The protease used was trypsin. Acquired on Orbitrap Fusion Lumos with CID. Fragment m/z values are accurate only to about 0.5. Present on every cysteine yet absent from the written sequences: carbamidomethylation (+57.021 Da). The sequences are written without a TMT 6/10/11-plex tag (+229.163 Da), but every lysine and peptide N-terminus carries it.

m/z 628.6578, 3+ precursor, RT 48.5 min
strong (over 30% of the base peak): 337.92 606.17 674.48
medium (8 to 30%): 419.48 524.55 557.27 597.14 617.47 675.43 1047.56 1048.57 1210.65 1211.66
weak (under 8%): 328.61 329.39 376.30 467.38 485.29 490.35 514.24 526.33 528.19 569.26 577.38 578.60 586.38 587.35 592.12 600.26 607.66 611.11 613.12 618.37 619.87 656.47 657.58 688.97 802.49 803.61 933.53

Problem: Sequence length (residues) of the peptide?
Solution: Its length is 12 residues.

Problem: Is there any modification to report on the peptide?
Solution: None to report.

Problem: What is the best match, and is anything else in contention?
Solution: QEVTDMNYPSNK, probability 99%

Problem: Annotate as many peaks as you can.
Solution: {"y4^2": 337.92, "y1": 376.30, "y5^2": 419.48, "y2": 490.35, "b7^2": 524.55, "y3": 577.38, "b3": 586.38, "b3 M+1": 587.35, "b8-18^2": 597.14, "b8^2": 606.17, "y4-18": 656.47, "y4": 674.48, "b10-18^2": 688.97, "b5": 802.49, "b6": 933.53, "b7": 1047.56, "b8": 1210.65}